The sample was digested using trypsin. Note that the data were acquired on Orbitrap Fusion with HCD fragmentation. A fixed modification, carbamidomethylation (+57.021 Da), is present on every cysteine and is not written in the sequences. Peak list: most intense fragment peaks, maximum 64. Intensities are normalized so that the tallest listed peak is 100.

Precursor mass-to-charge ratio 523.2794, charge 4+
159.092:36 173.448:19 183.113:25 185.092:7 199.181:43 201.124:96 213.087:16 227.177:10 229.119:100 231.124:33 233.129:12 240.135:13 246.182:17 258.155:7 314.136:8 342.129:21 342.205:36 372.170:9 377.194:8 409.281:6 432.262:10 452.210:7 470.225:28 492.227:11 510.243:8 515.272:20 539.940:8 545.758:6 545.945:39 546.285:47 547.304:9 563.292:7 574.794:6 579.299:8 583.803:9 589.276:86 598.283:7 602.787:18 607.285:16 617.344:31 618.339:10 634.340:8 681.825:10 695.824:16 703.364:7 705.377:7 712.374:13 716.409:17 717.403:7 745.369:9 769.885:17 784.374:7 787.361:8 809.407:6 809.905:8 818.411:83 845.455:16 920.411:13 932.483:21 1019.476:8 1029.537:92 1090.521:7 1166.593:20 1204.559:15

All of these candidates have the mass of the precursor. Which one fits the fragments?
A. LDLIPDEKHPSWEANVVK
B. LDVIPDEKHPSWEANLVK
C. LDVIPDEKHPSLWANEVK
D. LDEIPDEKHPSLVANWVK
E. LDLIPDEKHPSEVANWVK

Answer: E (LDLIPDEKHPSEVANWVK).

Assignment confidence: 0.99
Assigned peaks: 246.182 y2, 432.262 y3, 617.344 y5, 716.409 y6, 845.455 y7, 932.483 y8, 1029.537 y9, 515.272 y9++, 1166.593 y10, 583.803 y10++, 712.374 y12++, 769.885 y13++, 818.411 y14++, 545.945 y14+++, 229.119 b2, 342.205 b3, 574.794 y10-H2O++, 703.364 y12-H2O++, 809.407 y14-H2O++, 809.905 y14-NH3++, 201.124 a2, 185.092 int(PS), 199.181 int(LI-CO), 213.087 int(PD), 227.177 int(LI), 314.136 int(PSE), 342.129 int(PDE), 372.170 int(ANW), 470.225 int(PDEK), 598.283 int(PSEVAN), 607.285 int(PDEKH), 159.092 imm. W